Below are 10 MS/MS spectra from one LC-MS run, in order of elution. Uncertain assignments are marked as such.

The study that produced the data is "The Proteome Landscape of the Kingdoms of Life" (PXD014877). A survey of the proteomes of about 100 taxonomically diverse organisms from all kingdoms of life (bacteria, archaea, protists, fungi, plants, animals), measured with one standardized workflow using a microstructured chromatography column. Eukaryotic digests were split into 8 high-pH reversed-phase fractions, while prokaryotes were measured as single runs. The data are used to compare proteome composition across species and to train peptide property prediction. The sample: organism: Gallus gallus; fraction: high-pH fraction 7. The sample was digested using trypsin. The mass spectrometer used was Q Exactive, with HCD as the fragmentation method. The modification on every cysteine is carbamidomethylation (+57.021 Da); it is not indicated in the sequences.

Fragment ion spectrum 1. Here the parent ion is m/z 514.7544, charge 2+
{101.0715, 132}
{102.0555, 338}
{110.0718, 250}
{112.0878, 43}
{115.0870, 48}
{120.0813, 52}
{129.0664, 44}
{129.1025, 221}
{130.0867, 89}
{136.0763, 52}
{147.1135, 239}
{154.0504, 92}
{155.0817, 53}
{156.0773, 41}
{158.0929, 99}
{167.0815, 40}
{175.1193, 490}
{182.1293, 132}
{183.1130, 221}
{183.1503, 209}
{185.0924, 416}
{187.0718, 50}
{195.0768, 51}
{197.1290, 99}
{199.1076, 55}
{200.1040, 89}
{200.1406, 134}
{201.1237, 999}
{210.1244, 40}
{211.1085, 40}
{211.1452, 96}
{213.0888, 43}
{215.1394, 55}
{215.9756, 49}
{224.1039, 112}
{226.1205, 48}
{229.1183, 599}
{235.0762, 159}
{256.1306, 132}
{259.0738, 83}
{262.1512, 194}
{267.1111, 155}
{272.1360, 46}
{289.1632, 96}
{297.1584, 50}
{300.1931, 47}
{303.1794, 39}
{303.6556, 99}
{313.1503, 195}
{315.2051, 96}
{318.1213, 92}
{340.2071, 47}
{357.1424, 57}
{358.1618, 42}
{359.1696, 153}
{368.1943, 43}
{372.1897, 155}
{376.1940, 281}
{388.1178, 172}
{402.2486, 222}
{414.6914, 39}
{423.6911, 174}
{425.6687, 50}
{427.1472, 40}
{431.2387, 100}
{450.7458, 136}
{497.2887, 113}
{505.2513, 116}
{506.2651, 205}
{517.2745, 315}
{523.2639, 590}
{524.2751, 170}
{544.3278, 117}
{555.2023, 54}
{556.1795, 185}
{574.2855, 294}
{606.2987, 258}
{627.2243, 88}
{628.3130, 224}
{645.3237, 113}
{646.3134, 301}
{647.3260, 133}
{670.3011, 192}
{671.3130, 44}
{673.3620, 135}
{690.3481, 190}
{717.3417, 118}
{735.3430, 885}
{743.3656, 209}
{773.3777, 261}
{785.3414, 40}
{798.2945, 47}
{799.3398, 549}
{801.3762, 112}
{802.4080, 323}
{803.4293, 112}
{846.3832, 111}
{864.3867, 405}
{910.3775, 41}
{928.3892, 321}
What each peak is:
ion	m/z
y1-H2O	129.10
y1-NH3	130.09
y1	147.11
b2-H2O	167.08
b2	185.09
int(AAG)	200.10
y2-H2O	200.14
y2-NH3	201.12
b3	256.13
int(GAAP)	297.16
b4	313.15
int(PSGD)	357.14
y4-H2O	372.19
y6	574.29
y7	645.32
y9	773.38
b11-H2O	864.39
Candidates: {"[Acetyl]-AAAGAAPSGDAK": 0.75}

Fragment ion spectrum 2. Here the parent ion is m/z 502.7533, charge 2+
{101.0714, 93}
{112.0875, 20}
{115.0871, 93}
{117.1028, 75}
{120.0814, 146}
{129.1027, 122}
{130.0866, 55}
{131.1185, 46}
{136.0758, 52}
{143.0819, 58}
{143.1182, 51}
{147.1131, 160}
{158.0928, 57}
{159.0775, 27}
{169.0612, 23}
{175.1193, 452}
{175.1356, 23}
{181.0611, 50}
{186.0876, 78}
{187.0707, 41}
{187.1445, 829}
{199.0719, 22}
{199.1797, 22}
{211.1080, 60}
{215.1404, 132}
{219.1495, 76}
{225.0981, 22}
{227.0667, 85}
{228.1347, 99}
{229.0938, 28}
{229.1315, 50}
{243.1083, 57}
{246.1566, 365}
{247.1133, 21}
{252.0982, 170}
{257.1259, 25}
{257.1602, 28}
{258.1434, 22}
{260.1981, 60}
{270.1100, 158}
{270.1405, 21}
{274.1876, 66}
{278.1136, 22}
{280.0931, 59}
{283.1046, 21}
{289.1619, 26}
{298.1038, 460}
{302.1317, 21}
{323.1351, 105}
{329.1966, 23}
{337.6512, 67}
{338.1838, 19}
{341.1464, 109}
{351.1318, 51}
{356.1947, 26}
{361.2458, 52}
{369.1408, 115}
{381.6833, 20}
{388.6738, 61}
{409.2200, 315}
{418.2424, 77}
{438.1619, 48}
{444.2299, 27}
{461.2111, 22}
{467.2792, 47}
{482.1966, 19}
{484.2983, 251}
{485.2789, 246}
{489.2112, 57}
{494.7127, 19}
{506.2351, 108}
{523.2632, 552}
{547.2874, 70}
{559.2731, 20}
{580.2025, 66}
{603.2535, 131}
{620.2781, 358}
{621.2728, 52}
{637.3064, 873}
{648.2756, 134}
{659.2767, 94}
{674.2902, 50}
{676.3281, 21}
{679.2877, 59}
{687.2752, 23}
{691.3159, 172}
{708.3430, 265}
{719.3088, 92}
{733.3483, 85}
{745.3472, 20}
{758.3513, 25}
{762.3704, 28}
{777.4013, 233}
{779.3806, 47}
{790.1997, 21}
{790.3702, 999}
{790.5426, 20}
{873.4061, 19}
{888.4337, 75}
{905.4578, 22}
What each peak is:
ion	m/z
immonium R-NH3	112.09
y1-NH3	158.09
y1	175.12
a2	187.14
b2	215.14
int(LGG)	228.13
y4	418.24
y5	547.29
y6	676.33
y7	733.35
y8	790.37
Candidates: {"TLGGEEGVSR": 0.80}

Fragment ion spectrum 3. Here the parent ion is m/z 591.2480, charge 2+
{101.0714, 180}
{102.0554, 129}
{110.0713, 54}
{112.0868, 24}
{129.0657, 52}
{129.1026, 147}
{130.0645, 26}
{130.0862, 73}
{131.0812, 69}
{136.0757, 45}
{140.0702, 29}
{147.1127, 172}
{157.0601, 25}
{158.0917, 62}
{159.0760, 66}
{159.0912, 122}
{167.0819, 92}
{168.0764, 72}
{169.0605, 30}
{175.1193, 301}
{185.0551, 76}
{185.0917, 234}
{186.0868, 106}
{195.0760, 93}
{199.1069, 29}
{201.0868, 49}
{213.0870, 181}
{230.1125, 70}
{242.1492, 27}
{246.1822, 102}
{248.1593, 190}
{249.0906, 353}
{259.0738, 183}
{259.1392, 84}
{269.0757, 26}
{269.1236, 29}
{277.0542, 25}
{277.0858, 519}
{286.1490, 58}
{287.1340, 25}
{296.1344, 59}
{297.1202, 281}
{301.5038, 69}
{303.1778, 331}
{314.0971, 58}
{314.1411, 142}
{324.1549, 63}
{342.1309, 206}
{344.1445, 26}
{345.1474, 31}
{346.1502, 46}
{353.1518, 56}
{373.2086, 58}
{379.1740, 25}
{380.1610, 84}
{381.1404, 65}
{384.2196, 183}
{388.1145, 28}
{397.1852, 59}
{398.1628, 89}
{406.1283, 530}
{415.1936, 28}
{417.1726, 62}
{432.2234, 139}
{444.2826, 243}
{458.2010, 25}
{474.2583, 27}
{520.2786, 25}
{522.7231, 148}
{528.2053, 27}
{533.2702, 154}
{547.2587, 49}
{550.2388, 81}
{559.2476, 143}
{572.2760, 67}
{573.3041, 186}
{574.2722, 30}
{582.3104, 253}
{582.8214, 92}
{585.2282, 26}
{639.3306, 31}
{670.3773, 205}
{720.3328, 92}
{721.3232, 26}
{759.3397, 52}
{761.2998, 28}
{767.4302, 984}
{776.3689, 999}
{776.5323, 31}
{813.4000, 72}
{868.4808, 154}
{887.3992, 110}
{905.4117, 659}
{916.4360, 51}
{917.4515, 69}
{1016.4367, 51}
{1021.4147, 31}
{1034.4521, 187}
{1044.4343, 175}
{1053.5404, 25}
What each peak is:
ion	m/z
immonium Q	101.07
immonium E	102.06
immonium R-NH3	112.09
y1-NH3	158.09
immonium W	159.09
y1	175.12
b2-CH4SO	213.09
a2	249.09
b2-H2O	259.07
b2	277.09
y2-NH3	286.15
y5-NH3++	287.13
y2	303.18
b3-CH4SO	342.13
b3-H2O	388.11
b3	406.13
y3-NH3	415.19
y3	432.22
b4-CH4SO	528.21
y4	533.27
parent-CH4SO++	559.25
y5-H2O	572.28
b5-CH4SO	585.23
y6-NH3	759.34
y6	776.37
y7-H2O	887.40
y7	905.41
y8-H2O	1016.44
y8	1034.45
Candidates: {"M[Oxidation]EEWGTEQR": 0.95}
Intensity explained: 47%; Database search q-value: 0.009; Order not fixed by the main ion series: W4-G5

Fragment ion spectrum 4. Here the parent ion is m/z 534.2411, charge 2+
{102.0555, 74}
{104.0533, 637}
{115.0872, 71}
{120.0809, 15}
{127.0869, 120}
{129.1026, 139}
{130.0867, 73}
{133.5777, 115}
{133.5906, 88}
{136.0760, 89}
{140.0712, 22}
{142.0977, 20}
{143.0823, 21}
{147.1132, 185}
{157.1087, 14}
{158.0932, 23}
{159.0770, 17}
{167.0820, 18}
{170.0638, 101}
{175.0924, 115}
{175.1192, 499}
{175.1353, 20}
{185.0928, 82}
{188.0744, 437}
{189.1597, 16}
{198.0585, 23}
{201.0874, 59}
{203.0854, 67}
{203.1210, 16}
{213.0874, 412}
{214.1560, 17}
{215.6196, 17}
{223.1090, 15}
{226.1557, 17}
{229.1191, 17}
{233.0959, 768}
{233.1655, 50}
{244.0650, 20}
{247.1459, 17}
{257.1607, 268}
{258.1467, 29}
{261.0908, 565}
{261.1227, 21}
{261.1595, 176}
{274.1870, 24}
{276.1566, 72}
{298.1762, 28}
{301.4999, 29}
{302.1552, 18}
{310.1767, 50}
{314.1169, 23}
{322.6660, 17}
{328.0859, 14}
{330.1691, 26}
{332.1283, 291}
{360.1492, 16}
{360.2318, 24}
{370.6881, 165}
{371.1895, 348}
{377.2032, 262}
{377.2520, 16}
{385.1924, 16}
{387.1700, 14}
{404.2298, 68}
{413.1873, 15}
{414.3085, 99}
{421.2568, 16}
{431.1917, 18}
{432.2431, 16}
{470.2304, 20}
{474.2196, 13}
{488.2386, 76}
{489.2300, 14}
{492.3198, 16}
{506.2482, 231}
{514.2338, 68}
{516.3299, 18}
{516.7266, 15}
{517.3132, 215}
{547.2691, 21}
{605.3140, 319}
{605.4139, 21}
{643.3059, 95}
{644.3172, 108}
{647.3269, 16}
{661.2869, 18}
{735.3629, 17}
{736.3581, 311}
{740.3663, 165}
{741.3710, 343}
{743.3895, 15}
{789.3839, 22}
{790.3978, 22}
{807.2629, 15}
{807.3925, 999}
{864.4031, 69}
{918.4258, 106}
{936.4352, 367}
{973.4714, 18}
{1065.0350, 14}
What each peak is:
ion	m/z
immonium E	102.06
immonium M	104.05
y1-H2O	129.10
y1-NH3	130.09
y1	147.11
int(EA)	201.09
int(AM)	203.09
int(VE)	229.12
a2	233.10
y2-H2O	258.15
b2	261.09
y2	276.16
int(AMV)	302.16
b3-H2O	314.12
int(VET)	330.17
b3	332.13
y3	377.20
y4-H2O	488.24
y4	506.25
y5	605.31
y6	736.36
y7-H2O	789.38
y7	807.39
y8-H2O	918.43
y8	936.44
Candidates: {"MEAMVETEK": 0.99}
Intensity explained: 52%; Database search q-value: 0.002; Organism: Gallus gallus; Order not fixed by the main ion series: none

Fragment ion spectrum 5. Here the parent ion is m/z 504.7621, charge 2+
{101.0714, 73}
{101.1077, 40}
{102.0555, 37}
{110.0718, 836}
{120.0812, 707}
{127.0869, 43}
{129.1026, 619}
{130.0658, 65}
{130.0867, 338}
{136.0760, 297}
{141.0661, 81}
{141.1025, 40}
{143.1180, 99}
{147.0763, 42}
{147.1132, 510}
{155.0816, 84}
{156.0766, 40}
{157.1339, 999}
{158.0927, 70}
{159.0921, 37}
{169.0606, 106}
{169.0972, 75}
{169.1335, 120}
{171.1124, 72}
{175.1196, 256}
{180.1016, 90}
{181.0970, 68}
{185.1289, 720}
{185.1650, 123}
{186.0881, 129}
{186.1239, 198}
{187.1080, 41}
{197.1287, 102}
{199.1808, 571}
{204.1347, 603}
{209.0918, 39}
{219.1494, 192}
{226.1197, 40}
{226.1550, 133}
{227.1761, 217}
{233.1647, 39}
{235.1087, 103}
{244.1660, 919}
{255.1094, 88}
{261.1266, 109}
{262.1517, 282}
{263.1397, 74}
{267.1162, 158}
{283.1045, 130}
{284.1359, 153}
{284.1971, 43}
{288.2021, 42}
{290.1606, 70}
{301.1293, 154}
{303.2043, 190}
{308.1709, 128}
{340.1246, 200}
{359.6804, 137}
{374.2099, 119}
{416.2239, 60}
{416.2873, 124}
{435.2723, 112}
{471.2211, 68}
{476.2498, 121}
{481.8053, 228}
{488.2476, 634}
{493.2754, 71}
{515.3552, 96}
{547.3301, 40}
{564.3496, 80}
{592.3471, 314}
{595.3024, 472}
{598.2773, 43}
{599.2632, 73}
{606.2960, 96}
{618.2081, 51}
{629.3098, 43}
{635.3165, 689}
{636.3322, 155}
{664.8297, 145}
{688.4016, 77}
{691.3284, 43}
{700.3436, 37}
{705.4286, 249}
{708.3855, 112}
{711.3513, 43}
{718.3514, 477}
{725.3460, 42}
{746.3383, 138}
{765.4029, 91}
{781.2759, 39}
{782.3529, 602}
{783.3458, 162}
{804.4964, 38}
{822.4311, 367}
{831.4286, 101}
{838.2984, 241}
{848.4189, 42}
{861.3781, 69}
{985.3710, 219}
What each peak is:
ion	m/z
immonium E	102.06
immonium F	120.08
y1-NH3	158.09
y1	175.12
a2	199.18
b2	227.18
y2	262.15
b3	374.21
y4-NH3	471.22
y4	488.25
y5	635.32
y6-CH4SO	718.35
y6	782.35
Candidates: {"LLM[Oxidation]FPESR": 0.70}
Likely interfering peptide: ANGGICFLR (2+), giving b2 186.09, y2 288.20, y3 435.27, y4 595.30, y5 708.39, y7 822.43

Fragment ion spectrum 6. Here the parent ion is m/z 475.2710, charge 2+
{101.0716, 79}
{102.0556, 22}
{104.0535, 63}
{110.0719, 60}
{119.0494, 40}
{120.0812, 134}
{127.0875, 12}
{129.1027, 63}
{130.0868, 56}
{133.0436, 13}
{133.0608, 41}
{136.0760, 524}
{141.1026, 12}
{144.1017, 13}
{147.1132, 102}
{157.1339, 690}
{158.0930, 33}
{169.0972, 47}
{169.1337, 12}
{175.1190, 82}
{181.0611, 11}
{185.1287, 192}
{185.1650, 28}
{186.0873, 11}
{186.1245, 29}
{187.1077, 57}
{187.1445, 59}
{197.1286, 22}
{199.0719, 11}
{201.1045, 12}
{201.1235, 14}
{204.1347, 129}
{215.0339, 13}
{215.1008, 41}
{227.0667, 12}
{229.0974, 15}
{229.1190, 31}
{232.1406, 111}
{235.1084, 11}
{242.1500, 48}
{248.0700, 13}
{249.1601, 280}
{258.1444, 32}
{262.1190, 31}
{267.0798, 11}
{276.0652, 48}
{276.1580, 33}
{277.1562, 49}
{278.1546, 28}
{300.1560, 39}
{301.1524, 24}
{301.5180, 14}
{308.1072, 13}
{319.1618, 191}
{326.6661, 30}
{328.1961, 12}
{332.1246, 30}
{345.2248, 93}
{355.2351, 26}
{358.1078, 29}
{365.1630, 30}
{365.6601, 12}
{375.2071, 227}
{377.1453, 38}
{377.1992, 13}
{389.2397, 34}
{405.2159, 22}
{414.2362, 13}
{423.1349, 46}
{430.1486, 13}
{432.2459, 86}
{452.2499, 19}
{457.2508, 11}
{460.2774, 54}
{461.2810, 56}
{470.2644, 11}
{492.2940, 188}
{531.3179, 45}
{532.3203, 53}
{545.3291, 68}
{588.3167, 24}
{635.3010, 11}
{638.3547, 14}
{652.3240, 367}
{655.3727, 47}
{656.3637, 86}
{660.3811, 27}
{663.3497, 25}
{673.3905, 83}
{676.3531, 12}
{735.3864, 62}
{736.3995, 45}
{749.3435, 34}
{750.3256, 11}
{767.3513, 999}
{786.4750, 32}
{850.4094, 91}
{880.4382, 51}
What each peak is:
ion	m/z
immonium Q	101.07
y1-H2O	129.10
y1-NH3	130.09
immonium Y	136.08
y1	147.11
y2-H2O	186.12
y2-NH3	187.11
y2	204.13
a2	249.16
b2	277.16
y3-H2O	301.15
y3	319.16
y6-H2O++	328.20
int(LQL)	355.24
b3	405.22
y4-H2O	414.24
y4	432.25
int(QLLD)	470.26
y5	545.33
y6-H2O	655.37
y6-NH3	656.36
y6	673.39
y7	786.48
Candidates: {"YLQLLDGK": 0.99}
Intensity explained: 29%; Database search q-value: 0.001; Order not fixed by the main ion series: none

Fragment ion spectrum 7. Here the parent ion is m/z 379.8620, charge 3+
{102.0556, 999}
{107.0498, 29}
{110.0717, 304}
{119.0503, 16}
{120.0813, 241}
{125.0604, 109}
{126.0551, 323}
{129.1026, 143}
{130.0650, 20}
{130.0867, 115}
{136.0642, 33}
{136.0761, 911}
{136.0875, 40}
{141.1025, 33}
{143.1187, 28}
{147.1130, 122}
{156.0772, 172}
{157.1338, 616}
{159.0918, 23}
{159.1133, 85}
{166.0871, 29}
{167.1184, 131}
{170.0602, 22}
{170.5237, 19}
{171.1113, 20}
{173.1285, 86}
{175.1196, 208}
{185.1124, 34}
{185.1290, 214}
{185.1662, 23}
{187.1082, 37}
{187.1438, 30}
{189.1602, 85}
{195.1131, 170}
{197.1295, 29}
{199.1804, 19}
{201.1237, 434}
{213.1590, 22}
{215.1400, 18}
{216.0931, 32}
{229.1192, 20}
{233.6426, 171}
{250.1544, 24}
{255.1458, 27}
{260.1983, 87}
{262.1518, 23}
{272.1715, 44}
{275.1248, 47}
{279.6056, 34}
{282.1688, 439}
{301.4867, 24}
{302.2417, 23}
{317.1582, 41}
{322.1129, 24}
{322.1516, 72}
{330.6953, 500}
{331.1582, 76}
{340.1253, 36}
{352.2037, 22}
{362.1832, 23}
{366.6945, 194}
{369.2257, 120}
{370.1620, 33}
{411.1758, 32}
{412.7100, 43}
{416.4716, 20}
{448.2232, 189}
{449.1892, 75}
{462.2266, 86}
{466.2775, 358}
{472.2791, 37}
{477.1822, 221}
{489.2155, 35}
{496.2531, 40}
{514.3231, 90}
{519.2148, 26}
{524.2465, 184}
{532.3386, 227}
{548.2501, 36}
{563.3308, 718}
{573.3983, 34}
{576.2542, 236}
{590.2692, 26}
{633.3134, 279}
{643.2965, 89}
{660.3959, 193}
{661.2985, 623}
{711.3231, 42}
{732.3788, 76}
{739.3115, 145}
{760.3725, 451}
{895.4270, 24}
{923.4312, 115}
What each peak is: no ion series assigned
Candidates: not identified

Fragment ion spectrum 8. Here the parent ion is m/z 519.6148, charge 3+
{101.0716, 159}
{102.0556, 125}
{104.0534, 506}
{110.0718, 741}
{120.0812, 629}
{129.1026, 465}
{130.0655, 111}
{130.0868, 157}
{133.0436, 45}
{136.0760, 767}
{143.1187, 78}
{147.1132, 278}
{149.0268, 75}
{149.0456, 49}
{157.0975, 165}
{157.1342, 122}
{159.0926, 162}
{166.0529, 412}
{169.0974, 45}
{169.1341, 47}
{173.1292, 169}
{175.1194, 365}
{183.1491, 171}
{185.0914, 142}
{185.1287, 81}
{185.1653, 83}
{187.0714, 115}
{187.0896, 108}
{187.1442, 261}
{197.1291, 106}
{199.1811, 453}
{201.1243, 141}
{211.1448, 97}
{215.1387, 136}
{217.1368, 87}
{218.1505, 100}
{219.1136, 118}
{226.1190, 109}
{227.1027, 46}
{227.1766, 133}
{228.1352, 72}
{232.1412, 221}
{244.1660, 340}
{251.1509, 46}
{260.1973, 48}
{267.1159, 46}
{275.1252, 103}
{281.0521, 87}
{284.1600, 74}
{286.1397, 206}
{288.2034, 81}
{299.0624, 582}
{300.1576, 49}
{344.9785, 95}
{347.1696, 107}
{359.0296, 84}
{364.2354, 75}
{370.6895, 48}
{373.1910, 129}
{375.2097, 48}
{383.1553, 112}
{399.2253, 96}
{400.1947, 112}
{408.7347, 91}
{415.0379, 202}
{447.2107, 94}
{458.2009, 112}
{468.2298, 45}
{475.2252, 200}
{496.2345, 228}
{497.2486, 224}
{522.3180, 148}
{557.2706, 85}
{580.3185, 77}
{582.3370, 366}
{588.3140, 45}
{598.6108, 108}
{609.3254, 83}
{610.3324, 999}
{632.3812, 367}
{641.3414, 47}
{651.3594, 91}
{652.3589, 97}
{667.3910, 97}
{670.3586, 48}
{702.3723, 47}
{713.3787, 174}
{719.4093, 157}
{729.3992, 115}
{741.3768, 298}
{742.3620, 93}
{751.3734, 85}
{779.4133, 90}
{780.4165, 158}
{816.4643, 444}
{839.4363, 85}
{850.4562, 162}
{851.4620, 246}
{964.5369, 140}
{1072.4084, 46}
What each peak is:
ion	m/z
immonium Q	101.07
immonium E	102.06
immonium M	104.05
immonium F	120.08
y1-H2O	129.10
y1-NH3	130.09
y1	147.11
y2	260.20
int(PQF)	373.19
b3	400.19
y7++	408.73
b4	497.25
int(PSPQF)	557.27
a5	582.34
b5	610.33
y5	632.38
int(PSPQFI)	670.36
y12-NH3++	713.38
y6	719.41
b6	741.38
y7	816.46
Candidates: {"NREPLMPSPQFIK": 0.95}
Intensity explained: 34%; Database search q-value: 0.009; Order not fixed by the main ion series: N1-E3, P9-F11

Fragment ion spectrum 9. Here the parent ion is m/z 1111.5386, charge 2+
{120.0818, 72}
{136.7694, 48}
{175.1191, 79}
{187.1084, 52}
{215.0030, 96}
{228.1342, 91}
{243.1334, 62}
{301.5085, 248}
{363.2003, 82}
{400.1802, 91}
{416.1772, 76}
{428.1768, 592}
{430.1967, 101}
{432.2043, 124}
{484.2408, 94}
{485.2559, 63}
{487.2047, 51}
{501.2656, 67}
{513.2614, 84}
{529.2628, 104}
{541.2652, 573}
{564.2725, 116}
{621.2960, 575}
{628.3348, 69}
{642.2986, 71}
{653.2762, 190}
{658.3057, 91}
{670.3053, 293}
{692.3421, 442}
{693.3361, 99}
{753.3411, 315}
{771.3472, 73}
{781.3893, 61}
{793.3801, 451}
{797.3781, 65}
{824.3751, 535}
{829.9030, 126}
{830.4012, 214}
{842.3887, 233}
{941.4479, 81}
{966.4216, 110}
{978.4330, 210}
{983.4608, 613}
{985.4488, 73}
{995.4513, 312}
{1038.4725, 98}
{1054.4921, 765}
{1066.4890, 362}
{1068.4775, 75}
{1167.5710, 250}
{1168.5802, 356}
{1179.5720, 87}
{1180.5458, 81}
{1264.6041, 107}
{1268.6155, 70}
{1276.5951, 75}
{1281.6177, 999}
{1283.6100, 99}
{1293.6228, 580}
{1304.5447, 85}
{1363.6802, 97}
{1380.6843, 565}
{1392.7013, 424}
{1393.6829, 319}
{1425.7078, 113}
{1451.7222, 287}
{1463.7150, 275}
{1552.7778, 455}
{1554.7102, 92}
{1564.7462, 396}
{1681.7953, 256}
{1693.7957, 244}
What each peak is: no ion series assigned
Candidates: none found

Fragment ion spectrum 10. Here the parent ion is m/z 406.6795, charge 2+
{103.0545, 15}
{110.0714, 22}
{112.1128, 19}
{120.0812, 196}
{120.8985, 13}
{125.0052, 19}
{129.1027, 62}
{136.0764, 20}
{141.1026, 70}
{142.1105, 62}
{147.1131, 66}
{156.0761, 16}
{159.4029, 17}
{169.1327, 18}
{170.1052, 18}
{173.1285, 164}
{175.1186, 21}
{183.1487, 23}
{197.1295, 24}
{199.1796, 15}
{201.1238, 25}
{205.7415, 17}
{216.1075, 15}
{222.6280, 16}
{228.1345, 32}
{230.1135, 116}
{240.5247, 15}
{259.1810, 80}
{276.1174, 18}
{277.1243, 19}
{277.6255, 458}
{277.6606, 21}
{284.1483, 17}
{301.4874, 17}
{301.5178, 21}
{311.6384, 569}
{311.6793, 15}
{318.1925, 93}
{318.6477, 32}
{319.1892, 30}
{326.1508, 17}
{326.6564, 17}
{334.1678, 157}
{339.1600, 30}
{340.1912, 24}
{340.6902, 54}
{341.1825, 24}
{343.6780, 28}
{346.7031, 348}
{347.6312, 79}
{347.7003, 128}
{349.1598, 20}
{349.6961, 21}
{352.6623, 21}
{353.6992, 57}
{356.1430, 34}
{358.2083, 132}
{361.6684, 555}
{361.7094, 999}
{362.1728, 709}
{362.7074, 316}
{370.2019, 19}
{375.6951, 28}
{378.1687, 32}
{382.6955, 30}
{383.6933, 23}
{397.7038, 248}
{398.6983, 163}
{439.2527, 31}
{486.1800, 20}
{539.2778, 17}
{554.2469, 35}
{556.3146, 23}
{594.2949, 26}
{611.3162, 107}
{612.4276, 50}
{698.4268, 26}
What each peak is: no ion series assigned
Candidates: none found